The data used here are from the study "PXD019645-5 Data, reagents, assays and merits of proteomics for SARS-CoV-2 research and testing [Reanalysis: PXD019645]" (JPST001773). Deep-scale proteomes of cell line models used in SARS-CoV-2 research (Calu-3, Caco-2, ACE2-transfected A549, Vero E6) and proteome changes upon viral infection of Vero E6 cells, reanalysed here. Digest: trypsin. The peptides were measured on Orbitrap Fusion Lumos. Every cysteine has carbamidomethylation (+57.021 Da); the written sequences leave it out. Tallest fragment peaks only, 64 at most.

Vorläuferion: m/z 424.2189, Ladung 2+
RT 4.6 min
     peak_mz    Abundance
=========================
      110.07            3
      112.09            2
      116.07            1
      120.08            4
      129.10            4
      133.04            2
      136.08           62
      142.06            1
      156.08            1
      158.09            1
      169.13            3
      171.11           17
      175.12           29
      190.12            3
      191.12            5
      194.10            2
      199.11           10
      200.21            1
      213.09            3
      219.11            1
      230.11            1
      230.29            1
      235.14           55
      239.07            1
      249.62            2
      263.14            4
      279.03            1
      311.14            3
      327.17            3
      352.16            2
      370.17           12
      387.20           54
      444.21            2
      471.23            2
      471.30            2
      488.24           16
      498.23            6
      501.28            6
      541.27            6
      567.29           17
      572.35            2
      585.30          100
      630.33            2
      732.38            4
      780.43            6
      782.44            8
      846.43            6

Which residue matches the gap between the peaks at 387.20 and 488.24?
The match is threonine (T): gap 101.04, residue mass 101.05.

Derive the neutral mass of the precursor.
846.423 Da = 2 × (m/z − 1.00728).

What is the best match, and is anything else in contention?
{"YVPTPDR": 0.90}

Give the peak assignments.
imm(R-NH3) = 112.09, imm(Y) = 136.08, y1-NH3 = 158.09, int(PT-CO) = 171.11, y1 = 175.12, int(PT) = 199.11, int(PD) = 213.09, a2 = 235.14, b2 = 263.14, y3-NH3 = 370.17, y3 = 387.20, y4 = 488.24, y5-H2O = 567.29, y5 = 585.30